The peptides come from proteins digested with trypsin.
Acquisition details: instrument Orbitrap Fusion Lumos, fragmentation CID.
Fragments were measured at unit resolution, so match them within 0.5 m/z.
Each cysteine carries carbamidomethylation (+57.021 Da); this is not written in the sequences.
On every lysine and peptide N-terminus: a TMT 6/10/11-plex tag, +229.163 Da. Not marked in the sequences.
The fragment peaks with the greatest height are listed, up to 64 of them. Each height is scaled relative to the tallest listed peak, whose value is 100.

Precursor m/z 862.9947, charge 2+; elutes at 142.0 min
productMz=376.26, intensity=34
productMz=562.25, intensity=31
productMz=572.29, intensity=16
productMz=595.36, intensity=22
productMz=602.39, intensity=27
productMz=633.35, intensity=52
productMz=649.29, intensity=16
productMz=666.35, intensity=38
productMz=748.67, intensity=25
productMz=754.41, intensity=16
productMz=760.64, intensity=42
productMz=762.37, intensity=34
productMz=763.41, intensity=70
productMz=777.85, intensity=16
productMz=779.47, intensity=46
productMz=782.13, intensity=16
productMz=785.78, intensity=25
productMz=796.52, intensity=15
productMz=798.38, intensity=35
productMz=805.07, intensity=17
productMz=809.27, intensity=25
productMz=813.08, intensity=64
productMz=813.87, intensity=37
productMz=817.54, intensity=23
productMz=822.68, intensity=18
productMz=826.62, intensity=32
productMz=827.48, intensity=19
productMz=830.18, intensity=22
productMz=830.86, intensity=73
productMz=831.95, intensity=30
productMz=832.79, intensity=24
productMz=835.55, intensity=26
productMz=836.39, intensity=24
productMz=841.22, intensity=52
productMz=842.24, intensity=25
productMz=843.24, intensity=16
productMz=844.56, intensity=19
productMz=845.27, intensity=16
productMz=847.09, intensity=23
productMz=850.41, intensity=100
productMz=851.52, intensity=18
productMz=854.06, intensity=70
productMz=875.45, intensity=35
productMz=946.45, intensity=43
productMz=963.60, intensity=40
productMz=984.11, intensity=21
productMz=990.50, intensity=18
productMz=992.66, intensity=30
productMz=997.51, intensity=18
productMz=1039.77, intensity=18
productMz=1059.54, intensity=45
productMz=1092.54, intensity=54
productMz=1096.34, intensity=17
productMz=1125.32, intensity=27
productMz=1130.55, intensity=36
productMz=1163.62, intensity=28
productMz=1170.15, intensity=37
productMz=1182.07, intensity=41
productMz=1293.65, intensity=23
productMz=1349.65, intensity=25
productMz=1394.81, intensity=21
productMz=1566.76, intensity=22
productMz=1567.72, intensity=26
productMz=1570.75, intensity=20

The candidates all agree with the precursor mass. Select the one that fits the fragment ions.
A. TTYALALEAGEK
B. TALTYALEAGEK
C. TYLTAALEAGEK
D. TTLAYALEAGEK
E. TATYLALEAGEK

The answer is A.

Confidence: very strong, 99%
Interpreted peaks:
y1 376.26
y3 562.25
b3 595.36
y4 633.35
b4-17 649.29
b4 666.35
y5 762.37
b5 779.47
b6 850.41
b6 iso1 851.52
prec-18^2+ 854.06
y6 875.45
y7 946.45
b7 963.60
y8 1059.54
b8 1092.54
y9 1130.55
b9 1163.62
y10 1293.65
b11 1349.65
y11 1394.81